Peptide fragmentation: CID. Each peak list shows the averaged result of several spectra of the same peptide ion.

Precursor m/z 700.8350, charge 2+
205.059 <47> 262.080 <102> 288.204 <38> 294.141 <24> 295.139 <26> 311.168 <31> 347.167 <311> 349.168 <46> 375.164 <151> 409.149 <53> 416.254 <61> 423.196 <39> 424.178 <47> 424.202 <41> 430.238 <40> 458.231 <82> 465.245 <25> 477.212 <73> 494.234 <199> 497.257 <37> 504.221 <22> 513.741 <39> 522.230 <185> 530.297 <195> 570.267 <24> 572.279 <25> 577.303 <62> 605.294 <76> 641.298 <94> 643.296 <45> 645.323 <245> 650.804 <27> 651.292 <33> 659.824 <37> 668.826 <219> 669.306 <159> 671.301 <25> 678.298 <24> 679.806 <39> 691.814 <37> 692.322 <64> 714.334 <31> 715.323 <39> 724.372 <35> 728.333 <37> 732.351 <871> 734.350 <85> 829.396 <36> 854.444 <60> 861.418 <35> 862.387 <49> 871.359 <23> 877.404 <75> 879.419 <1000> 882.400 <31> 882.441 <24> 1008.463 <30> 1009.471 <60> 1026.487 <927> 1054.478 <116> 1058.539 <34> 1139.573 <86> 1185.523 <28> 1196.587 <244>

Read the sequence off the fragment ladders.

Since the precursor at m/z 700.8350 has charge 2+, its neutral mass is 1399.655 Da.

y ladder (C-terminus first), start = water + proton (19.018):
y2 288.204: +269.186 = maybe L/I + R; order not shown
y3 416.254: +128.050 = Q
y4 530.297: +114.043 = N
y5 645.323: +115.026 = D
y6 732.351: +87.028 = S
y7 879.419: +147.068 = F
y8 1026.487: +147.068 = F
y9 1139.573: +113.086 = L/I
y10 1196.587: +57.014 = G
Delta (MH+ - last y): 204.08 = maybe C + T, or F + G, or G + M(+15.99); order not shown

With a proton (1.007) as the starting point, the b ladder from the N-terminus reads:
b2 205.059: +204.052 = maybe C + T, or G + M(+15.99); order not shown
b3 262.080: +57.021 = G
b4 375.164: +113.084 = L/I
b5 522.230: +147.066 = F
b6 669.306: +147.076 = F
b8 871.359: +202.053 = maybe D + S; order not shown

From these steps alone: [204.052]GLFFSDNQ[269.186]. L stands for leucine or isoleucine, which have the same mass.

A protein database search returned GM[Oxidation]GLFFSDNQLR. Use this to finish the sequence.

204.052: GM[Oxidation], 204.057 by calculation
269.186: LR, 269.185 by calculation
The peptide's calculated mass is 1399.655 Da.

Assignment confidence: high, 99%
Fragment assignments:
  205.059 b2
  262.080 b3
  288.204 y2
  295.139 internal FF
  311.168 b4-CH4SO
  347.167 a4
  375.164 b4
  416.254 y3
  458.231 b5-CH4SO
  465.245 internal GLFF
  494.234 a5
  504.221 b5-H2O
  513.741 y8++
  522.230 b5
  530.297 y4
  605.294 b6-CH4SO
  641.298 a6
  645.323 y5
  651.292 b6-H2O
  668.826 p-CH4SO++
  669.306 b6
  691.814 p-H2O++
  692.322 p-NH3++
  714.334 y6-H2O
  715.323 y6-NH3
  732.351 y6
  861.418 y7-H2O
  862.387 y7-NH3
  871.359 b8
  879.419 y7
  1008.463 y8-H2O
  1009.471 y8-NH3
  1026.487 y8
  1139.573 y9
  1196.587 y10